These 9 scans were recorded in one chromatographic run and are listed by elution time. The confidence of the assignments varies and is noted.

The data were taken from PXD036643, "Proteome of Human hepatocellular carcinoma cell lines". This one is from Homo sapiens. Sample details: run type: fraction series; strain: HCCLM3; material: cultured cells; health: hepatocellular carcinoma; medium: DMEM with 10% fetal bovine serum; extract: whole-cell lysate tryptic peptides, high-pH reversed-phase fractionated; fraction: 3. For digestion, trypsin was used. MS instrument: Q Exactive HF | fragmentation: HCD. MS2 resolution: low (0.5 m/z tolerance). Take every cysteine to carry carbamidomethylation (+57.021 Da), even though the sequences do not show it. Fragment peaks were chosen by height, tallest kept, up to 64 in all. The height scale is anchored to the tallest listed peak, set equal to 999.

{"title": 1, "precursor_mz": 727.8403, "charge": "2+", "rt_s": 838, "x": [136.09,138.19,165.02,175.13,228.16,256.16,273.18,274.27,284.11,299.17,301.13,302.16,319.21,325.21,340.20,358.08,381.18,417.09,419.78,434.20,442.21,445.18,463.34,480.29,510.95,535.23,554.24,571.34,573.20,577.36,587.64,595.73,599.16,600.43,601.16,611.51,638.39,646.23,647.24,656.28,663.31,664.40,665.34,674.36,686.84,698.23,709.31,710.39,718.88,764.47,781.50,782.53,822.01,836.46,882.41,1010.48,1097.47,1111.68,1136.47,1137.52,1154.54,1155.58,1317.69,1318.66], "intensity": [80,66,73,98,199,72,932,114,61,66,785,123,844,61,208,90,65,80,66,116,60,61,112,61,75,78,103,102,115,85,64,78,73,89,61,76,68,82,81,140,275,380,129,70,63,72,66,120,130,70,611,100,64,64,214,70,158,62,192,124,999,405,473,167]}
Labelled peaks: 175.13 = y1 +R, 319.21 = y3 +GS, 434.20 = y4 +D, 571.34 = y5 +H, 781.50 = y7 +PL, 882.41 = y8 +T, 1010.48 = y9 +Q, 1097.47 = y10 +S, 1154.54 = y11 +G, 1317.69 = y12 +Y, 301.13 = b2 +HY, 358.08 = b3 +G, 445.18 = b4 +S, 573.20 = b5 +Q, 674.36 = b6 +T, 1136.47 = b10, 554.24 = y5-NH3, 764.47 = y7-NH3, 284.11 = b2-NH3, 340.20 = b3-H2O, 656.28 = b6-H2O, 273.18 = a2, 718.88 = precursor-H2O^2+, 136.09 = imm Y, 782.53 = y7 13C, 1155.58 = y11 13C, 1318.66 = y12 13C
Sequence: HYGSQTPLHDGSR - confident, 99%
Modifications: none | Elemental formula: C61H91N21O21 | Error: -2.6 ppm | Neutral mass: 1453.666 Da | Stretches of unproven order: P7-L8, G11-S12

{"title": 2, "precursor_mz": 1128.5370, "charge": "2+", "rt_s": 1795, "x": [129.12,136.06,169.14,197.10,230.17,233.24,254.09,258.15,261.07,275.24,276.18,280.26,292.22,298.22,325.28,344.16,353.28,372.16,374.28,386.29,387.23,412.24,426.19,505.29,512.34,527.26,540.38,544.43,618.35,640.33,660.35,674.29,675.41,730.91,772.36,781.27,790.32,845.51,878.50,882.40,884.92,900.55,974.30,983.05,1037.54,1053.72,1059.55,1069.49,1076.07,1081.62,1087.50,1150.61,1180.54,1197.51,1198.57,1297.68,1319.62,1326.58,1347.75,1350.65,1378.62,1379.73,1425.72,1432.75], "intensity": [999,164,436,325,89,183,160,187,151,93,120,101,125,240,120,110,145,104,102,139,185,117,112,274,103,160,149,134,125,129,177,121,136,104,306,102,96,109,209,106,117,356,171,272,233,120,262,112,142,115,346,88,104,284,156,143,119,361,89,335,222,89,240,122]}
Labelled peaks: 298.22 = y2 +E[+21.9819]K, 426.19 = y3 +Q, 527.26 = y4 +T, 640.33 = y5 +L, 900.55 = y7 +PY, 1037.54 = y8 +H, 1197.51 = y9 +C, 1326.58 = y10 +E, 1425.72 = y11 +V, 884.92 = y14^2+ +TNQ, 983.05 = y16^2+ +PV, 292.22 = b2 +YK, 1059.55 = b9, 129.12 = y1-H2O, 1180.54 = y9-NH3, 275.24 = b2-NH3, 372.16 = b3-NH3, 675.41 = a6, 1198.57 = y9 13C
Sequence: YKPVTNQVECHPYLTQEK and a sodium ion in place of a proton (+21.982 Da), position not fixed by the fragments - probable, 90%
Neutral mass: 2255.059 Da

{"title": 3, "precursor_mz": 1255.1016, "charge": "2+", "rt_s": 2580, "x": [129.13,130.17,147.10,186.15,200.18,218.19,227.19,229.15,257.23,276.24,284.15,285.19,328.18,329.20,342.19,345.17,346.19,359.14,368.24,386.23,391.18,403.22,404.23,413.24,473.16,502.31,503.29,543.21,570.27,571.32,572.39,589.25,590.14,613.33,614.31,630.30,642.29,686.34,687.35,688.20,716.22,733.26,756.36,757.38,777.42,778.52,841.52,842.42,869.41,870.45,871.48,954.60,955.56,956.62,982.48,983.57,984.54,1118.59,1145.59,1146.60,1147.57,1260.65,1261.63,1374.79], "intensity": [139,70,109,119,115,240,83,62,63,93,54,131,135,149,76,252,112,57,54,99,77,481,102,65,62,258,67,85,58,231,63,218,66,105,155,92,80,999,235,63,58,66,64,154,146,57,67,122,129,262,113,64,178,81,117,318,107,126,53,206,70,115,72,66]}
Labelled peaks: 147.10 = y1 +K, 218.19 = y2 +A, 346.19 = y3 +Q, 403.22 = y4 +G, 502.31 = y5 +V, 630.30 = y6 +Q, 777.42 = y7 +F, 345.17 = b3 +TSR, 571.32 = b5 +PE, 686.34 = b6 +N[+0.9840], 757.38 = b7 +A, 870.45 = b8 +I, 983.57 = b9 +I, 1146.60 = b10 +Y, 1260.65 = b11 +N, 1374.79 = b12 +N, 129.13 = y1-H2O, 200.18 = y2-H2O, 329.20 = y3-NH3, 386.23 = y4-NH3, 613.33 = y6-NH3, 842.42 = a8, 955.56 = a9, 1118.59 = a10, 328.18 = b3-NH3 or y3-H2O, 404.23 = y4 13C, 503.29 = y5 13C, 572.39 = b5 13C, 687.35 = b6 13C, 778.52 = y7 13C, 871.48 = b8 13C, 984.54 = b9 13C, 1147.57 = b10 13C, 1261.63 = b11 13C
Sequence: TSRPEN[+0.9840]AIIYNNNEDFQVGQAK - probable, 95%
Modifications: deamidation on N6 | Elemental formula: C107H165N31O39 | Error: +0.2 ppm | Neutral mass: 2508.189 Da | Stretches of unproven order: T1-R3, P4-E5, N13-D15

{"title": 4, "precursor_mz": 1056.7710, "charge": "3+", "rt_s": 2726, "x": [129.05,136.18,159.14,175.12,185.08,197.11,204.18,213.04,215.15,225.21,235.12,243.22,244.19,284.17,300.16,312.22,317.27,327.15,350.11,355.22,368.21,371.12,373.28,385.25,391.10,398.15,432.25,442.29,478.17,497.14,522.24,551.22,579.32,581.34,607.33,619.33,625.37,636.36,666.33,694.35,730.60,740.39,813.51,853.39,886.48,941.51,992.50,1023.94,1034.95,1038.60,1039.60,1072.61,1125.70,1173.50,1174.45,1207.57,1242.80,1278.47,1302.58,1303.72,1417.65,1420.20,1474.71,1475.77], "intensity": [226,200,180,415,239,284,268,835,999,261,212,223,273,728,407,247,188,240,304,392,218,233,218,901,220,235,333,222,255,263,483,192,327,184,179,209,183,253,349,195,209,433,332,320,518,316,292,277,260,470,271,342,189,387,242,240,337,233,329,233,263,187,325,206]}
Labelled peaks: 175.12 = y1 +R, 385.25 = y3 +PI, 522.24 = y4 +H, 636.36 = y5 +N, 886.48 = y7 +SY, 1072.61 = y8 +W, 1173.50 = y9 +T, 1302.58 = y10 +E, 1417.65 = y11 +D, 1474.71 = y12 +G, 1125.70 = y18^2+, 1242.80 = y20^2+ +AY, 1278.47 = y21^2+ +A, 243.22 = b2 +EL, 368.21 = y3-NH3, 619.33 = y5-NH3, 225.21 = b2-H2O, 312.22 = b3-H2O, 666.33 = b7-H2O, 215.15 = a2, 136.18 = imm Y, 159.14 = imm W, 1174.45 = y9 13C, 1303.72 = y10 13C, 1475.77 = y12 13C
Sequence: ELSPDAAAYCCSACHGDETWSYNHPIR via the M+1 peak - confident, 99%
Modifications: only the fixed ones | Elemental formula: C133H191N39O46S3 | Neutral mass: 3167.291 Da (M+1 peak) | Stretches of unproven order: E1-L2, S3-A6, A8-Y9, C10-H15, S21-Y22, P25-I26

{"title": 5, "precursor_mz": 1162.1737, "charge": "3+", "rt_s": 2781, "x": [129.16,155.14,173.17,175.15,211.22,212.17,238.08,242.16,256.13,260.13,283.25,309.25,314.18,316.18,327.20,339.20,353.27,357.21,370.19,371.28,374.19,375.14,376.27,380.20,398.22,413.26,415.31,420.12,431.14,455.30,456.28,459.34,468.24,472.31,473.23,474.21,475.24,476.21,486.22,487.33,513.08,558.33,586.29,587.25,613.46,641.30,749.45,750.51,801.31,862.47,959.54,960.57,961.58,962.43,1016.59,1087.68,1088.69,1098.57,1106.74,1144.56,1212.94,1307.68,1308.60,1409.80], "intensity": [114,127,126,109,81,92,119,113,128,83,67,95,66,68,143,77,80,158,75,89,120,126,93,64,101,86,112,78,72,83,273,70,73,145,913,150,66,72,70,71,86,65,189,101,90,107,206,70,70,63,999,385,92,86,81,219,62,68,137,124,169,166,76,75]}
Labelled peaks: 175.15 = y1 +R, 473.23 = y4 +PSN, 586.29 = y5 +I, 749.45 = y6 +Y, 862.47 = y7 +L, 959.54 = y8 +P, 1087.68 = y9 +K, 1307.68 = y11 +GY, 1106.74 = y19^2+, 1212.94 = y21^2+ +PN[+0.9840], 173.17 = b2 +DG, 260.13 = b3 +S, 375.14 = b4 +D, 380.20 = b8^2+, 455.30 = y4-H2O, 456.28 = y4-NH3, 155.14 = b2-H2O, 242.16 = b3-H2O, 357.21 = b4-H2O, 486.22 = b5-H2O, 476.21 = a5, 474.21 = y4 13C, 750.51 = y6 13C, 960.57 = y8 13C, 1088.69 = y9 13C, 1308.60 = y11 13C
Sequence: DGSDEPGTAACPN[+0.9840]GSFHCTNTGYKPLYIPSNR - likely, 80%
Neutral mass: 3483.499 Da

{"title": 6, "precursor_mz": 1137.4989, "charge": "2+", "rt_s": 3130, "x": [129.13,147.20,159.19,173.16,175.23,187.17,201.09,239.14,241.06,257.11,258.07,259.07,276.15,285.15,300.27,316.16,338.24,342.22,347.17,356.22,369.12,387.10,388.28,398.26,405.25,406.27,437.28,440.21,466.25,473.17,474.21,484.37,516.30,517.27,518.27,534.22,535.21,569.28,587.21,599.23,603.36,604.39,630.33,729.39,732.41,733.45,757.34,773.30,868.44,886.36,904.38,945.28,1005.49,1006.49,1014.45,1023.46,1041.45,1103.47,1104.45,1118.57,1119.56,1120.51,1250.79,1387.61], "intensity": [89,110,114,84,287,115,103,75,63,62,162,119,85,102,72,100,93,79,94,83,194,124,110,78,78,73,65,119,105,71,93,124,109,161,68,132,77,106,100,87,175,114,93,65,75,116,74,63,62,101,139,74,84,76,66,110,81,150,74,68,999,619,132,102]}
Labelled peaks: 147.20 = y1 +K, 347.17 = y3 +TV, 484.37 = y4 +H, 599.23 = y5 +D, 1103.47 = y10, 1387.61 = y12 +HF, 201.09 = b2 +EA, 387.10 = b4 +EG, 587.21 = b6 +AE, 773.30 = b7 +W, 886.36 = b8 +L, 1023.46 = b9 +H, 129.13 = y1-H2O, 466.25 = y4-H2O, 369.12 = b4-H2O, 440.21 = b5-H2O, 569.28 = b6-H2O, 868.44 = b8-H2O, 1005.49 = b9-H2O, 173.16 = a2, 159.19 = imm W, 1104.45 = y10 13C
Sequence: EAEGAEWLHFASCGEDHTVK via the M+1 peak - confident, 99%
Modifications: only the fixed ones | Elemental formula: C98H141N27O34S | Neutral mass: 2272.983 Da (M+1 peak) | Stretches of unproven order: E1-A2, E3-G4, A5-E6, A11-E15, T18-V19

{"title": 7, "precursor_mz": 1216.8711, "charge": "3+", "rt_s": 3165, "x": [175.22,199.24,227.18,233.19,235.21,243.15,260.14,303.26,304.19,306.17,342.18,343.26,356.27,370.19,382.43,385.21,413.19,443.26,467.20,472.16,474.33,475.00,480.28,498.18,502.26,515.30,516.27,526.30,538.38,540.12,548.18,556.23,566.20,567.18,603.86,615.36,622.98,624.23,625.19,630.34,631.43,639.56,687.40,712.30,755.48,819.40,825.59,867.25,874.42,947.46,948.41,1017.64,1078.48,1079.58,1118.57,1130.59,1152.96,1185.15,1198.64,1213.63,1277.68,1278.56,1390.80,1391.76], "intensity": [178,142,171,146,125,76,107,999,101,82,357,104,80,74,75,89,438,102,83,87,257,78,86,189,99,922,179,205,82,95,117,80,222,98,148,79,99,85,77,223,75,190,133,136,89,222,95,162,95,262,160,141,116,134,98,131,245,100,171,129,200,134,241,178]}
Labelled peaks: 175.22 = y1 +R, 303.26 = y2 +K, 515.30 = y4 +PD, 630.34 = y5 +D, 874.42 = y7 +ED, 1118.57 = y9 +ED, 566.20 = b5, 819.40 = b8 +PGV, 947.46 = b9 +Q, 474.33 = b9^2+, 1078.48 = b10 +M, 603.86 = b11^2+ +Q, 1277.68 = b12 +A, 1390.80 = b13 +I, 243.15 = b2-H2O, 233.19 = a2, 516.27 = y4 13C, 567.18 = b5 13C, 631.43 = y5 13C, 948.41 = b9 13C, 1278.56 = b12 13C, 1391.76 = b13 13C
Sequence: M[+15.9949]LPHAPGVQMQAIPEDAIPEESGDEDEDDPDKR via the M+1 peak - probable, 85%
Modifications: oxidation on M1 | Elemental formula: C151H235N41O60S2 | Neutral mass: 3647.591 Da (M+1 peak) | Stretches of unproven order: M1-A5, P6-V8, P14-D24, E25-D26, E27-D28, P30-D31

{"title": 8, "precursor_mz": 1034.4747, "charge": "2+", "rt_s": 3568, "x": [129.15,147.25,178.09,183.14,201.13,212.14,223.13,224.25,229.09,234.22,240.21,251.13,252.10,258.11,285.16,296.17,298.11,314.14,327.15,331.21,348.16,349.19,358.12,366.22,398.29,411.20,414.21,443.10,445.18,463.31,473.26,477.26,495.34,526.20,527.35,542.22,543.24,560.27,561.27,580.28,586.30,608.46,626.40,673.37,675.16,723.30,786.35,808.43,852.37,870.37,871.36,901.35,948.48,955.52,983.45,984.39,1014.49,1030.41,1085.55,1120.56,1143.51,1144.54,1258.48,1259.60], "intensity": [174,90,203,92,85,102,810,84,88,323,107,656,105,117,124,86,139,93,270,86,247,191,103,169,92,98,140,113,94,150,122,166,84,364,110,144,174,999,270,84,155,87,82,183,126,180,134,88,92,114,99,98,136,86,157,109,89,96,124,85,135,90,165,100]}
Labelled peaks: 147.25 = y1 +K, 234.22 = y2 +S, 463.31 = y4 +ND, 560.27 = y5 +P, 675.16 = y6 +D, 948.48 = y8 +CI, 1085.55 = y9 +H, 673.37 = y11^2+ +LF, 251.13 = b2 +HL, 366.22 = b3 +N[+0.9840], 495.34 = b4 +E, 608.46 = b5 +I, 723.30 = b6 +D, 983.45 = b8 +LF, 1120.56 = b9 +H, 129.15 = y1-H2O, 331.21 = y3-H2O, 445.18 = y4-H2O, 542.22 = y5-H2O, 348.16 = b3-H2O, 477.26 = b4-H2O, 223.13 = a2, 580.28 = a5, 808.43 = a7, 955.52 = a8, 349.19 = y3 or b3-NH3, 543.24 = y5-NH3 or y9^2+, 561.27 = y5 13C, 984.39 = b8 13C
Sequence: HLN[+0.9840]EIDLFHCIDPNDSK - confident, 98%
Modifications: deamidation on N3 | Elemental formula: C89H134N24O31S | Error: -0.9 ppm | Neutral mass: 2066.935 Da | Stretches of unproven order: H1-L2, L7-F8, C10-I11, N14-D15

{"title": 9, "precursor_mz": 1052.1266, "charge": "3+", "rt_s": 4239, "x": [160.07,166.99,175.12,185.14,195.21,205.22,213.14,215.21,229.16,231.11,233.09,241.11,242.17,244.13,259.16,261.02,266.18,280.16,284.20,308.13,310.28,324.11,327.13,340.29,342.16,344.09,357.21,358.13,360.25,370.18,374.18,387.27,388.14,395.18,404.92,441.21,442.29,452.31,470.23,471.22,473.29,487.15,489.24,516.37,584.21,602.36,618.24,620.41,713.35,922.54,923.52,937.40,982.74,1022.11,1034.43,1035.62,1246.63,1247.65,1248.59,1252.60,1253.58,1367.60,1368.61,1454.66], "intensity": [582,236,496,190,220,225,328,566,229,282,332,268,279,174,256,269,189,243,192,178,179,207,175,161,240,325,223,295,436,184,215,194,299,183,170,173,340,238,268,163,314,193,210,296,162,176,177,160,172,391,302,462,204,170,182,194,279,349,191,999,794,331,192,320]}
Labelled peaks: 175.12 = y1 +R, 387.27 = y3 +LV, 516.37 = y4 +E, 404.92 = y6^2+ +YE, 922.54 = y7 +N, 1035.62 = y8 +I, 1252.60 = y10 +GC, 1367.60 = y11 +N[+0.9840], 1454.66 = y12 +S, 982.74 = y17^2+, 233.09 = b2 +MT, 360.25 = b6^2+, 370.18 = y3-NH3, 344.09 = b3-H2O, 1246.63 = b22-H2O^2+, 1253.58 = y10 13C, 1368.61 = y11 13C
Sequence: MTEEEVEMLVAGHEDSN[+0.9840]GCINYEELVR - possible, 40%
Neutral mass: 3153.358 Da